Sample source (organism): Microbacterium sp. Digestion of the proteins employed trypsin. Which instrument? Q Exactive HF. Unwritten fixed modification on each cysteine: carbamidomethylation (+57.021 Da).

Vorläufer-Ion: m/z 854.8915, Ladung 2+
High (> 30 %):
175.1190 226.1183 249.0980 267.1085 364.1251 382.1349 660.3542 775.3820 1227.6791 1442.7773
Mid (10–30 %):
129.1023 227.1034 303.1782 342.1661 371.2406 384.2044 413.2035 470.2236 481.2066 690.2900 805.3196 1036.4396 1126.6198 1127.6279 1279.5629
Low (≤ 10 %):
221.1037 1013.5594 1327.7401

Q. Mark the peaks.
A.
* 175.1190 = y1 +R
* 303.1782 = y2 +Q
* 660.3542 = y6
* 775.3820 = y7 +D
* 342.1661 = b3 +[Acetyl]-TTP
* 413.2035 = b4 +A
* 470.2236 = b5 +G
* 1036.4396 = y9-NH3
* 227.1034 = b2-H2O
* 226.1183 = internal PAG
* 690.2900 = internal PAGWYD

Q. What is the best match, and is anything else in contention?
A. [Acetyl]-TTPAGWYDDGSGRQR
Confidence: very high

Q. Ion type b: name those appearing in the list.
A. b3, b4 and b5.